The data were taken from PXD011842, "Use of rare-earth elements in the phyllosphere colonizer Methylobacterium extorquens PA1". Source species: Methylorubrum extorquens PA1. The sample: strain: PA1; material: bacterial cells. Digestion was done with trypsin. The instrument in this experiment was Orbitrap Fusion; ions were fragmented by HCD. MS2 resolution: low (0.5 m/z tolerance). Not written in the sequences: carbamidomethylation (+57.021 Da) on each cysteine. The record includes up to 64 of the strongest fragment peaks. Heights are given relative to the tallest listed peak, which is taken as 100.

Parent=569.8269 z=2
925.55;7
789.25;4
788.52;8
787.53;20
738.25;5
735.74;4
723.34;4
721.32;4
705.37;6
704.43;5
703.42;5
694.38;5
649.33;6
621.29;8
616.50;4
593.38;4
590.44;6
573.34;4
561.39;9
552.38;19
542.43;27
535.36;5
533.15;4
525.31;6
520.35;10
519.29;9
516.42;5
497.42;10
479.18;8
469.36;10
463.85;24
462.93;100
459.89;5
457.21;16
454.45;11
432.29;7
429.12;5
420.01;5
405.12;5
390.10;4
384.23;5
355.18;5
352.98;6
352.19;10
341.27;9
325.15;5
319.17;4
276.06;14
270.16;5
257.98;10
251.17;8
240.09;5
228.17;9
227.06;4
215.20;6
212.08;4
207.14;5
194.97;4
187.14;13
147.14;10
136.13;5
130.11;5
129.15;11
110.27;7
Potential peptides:
  TLHGVLIEEK 99%
Chemical formula: C51H87N13O16
Monoisotopic mass: 1137.6394 Da
Bonds covered: 7 of 9
Protein: Urease accessory protein UreG 2 (ureG2, A9W297)
Position in protein: 54-63
Protein's organism: Methylorubrum extorquens
Measured neutral mass: 1137.639 Da
Residues whose order the peaks leave open: G4-L6
Fragment matches: 129.15 -> y1-H2O, 147.14 -> y1, 187.14 -> a2, 215.20 -> b2, 276.06 -> y2, 352.19 -> b3, 405.12 -> y3, 462.93 -> y8++, 519.29 -> y9++, 593.38 -> a6, 621.29 -> b6, 787.53 -> y7, 788.52 -> y7 M+1